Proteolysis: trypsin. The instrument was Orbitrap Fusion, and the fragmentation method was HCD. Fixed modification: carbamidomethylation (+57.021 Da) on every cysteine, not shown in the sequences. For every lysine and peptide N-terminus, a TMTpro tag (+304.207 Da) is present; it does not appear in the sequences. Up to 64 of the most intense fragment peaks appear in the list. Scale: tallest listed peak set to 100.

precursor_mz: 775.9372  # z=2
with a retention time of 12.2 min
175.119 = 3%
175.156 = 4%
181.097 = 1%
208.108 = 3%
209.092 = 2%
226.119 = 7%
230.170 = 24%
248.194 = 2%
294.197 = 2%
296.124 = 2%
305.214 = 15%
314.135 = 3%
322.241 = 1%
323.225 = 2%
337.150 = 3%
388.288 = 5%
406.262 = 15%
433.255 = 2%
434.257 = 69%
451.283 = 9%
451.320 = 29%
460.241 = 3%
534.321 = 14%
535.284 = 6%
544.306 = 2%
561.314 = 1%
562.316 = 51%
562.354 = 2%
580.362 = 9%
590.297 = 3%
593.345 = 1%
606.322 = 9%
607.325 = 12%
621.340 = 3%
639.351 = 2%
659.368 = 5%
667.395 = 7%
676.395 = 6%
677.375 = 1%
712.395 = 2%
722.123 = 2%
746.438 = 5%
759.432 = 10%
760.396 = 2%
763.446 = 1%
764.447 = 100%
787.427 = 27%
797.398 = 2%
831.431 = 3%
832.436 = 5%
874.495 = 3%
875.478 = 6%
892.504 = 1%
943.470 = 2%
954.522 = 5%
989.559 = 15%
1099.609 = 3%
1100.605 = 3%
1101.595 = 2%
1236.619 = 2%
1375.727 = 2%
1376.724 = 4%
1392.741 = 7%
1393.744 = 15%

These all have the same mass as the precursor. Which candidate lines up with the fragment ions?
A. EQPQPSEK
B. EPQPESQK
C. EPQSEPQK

Select A (EQPQPSEK). Matched b and y fragment ions: 10 for A, 4 for B and 4 for C.

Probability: 0.99
Ions assigned: [(226.119, "QP internal"), (296.124, "PSE-H2O internal"), (305.214, "whole tag"), (314.135, "PSE internal"), (406.262, "a1"), (434.257, "b1"), (451.320, "y1"), (534.321, "a2"), (544.306, "b2-H2O"), (562.316, "b2"), (562.354, "y2-H2O"), (580.362, "y2"), (659.368, "b3"), (667.395, "y3"), (746.438, "y4-H2O"), (759.432, "a4"), (764.447, "y4"), (787.427, "b4"), (874.495, "y5-H2O"), (875.478, "y5-NH3"), (892.504, "y5"), (989.559, "y6"), (1099.609, "y7-H2O"), (1100.605, "y7-H2O 13C")]